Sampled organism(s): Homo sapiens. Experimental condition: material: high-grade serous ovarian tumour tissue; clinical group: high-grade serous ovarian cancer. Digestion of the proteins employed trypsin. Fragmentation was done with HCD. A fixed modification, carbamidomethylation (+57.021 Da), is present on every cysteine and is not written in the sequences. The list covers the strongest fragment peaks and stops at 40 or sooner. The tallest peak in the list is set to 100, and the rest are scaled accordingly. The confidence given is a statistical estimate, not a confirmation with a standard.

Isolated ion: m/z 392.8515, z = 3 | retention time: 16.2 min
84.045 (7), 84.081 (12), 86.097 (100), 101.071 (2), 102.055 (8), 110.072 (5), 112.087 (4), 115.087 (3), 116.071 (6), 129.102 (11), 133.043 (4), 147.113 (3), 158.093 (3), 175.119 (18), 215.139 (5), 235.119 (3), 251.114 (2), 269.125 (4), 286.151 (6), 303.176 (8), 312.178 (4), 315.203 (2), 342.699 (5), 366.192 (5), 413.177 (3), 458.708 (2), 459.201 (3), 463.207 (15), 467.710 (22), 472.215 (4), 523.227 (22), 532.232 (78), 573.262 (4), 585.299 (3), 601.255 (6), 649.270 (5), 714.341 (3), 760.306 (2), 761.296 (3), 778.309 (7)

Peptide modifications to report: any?
No modifications to list.

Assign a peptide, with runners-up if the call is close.
- IEREGECQR (0.99)

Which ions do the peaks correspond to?
84.045 = imm(E-H2O); 86.097 = imm(L/I); 101.071 = imm(Q); 102.055 = imm(E); 112.087 = imm(R-NH3); 133.043 = imm(C(cam)); 158.093 = y1-NH3+; 175.119 = y1+; 215.139 = a2+; 286.151 = y2-NH3+; 303.176 = y2+; 458.708 = y7-H2O++; 459.201 = y7-NH3++; 463.207 = y3+; 467.710 = y7++; 472.215 = internal-EREG; 523.227 = y8-H2O++; 532.232 = y8++; 585.299 = b5+; 649.270 = y5+; 714.341 = b6+; 760.306 = y6-H2O+; 778.309 = y6+

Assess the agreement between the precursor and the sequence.
Expected m/z 392.8524; deviation -2.2 ppm.

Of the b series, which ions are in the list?
b5 and b6.

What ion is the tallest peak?
You are looking at imm(L/I) at m/z 86.097, which corresponds to the immonium ion of leucine or isoleucine.